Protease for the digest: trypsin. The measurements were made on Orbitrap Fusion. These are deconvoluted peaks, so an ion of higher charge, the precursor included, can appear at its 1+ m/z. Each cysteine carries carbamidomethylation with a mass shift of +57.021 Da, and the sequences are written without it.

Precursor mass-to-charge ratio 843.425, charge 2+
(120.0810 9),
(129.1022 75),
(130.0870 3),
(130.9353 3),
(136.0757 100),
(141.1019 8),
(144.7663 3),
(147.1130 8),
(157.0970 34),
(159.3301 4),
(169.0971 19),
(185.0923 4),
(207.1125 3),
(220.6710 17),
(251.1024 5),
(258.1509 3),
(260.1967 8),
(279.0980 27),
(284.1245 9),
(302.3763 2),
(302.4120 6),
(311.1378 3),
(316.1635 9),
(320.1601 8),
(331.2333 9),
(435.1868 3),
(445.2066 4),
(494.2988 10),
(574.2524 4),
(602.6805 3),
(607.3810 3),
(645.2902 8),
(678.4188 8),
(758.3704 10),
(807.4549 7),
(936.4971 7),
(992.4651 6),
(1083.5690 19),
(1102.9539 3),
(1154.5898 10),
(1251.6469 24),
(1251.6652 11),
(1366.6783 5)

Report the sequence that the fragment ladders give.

Since the precursor at m/z 843.425 has charge 2+, its neutral mass is 1684.835 Da.

y series, read from the C-terminus, beginning at water plus a proton (19.018):
y1 147.1130: +128.0952 = K
y2 260.1967: +113.0837 = L/I
y3 331.2333: +71.0366 = A
y4 494.2988: +163.0655 = Y
y5 607.3810: +113.0822 = L/I
y6 678.4188: +71.0378 = A
y7 807.4549: +129.0361 = E
y8 936.4971: +129.0422 = E
y9 1083.5690: +147.0719 = F
y11 1251.6652: +168.0962 = a mass that would fit A + P
y12 1366.6783: +115.0131 = D
The last y ion falls 319.16 short of MH+, which corresponds to a mass that would fit R + Y

Starting from a proton (1.007), the b series reads from the N-terminus:
b 157.0970: +156.0897 = a mass that would fit R, or G + V
b 320.1601: +163.0631 = Y
b 435.1868: +115.0267 = D

The steps fix {156.0897}YD{168.0962}FEEALYALK, where a mass stands for residues that they leave open. L is written for L/I.

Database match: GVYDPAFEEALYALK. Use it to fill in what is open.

156.0897 Da is GV, whose residues add up to 156.090.
168.0962 Da is PA, whose residues add up to 168.090.
Its calculated mass is 1684.835 Da, and the precursor gives 1684.835.

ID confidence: very strong
Fragment matches: 147.1130 is y1 +K; 260.1967 is y2 +L; 331.2333 is y3 +A; 494.2988 is y4 +Y; 607.3810 is y5 +L; 678.4188 is y6 +A; 807.4549 is y7 +E; 936.4971 is y8 +E; 1083.5690 is y9 +F; 1251.6652 is y11 +PA; 1366.6783 is y12 +D; 157.0970 is b2 +GV; 320.1601 is b3 +Y; 435.1868 is b4 +D; 130.0870 is y1-NH3; 129.1022 is a2; 141.1019 is PA-CO internal; 169.0971 is PA internal; 251.1024 is YD-CO internal; 279.0980 is YD internal; 284.1245 is DPA internal; 316.1635 is PAF internal; 445.2066 is PAFE internal; 574.2524 is PAFEE internal; 645.2902 is PAFEEA internal; 120.0810 is imm(F); 136.0757 is imm(Y)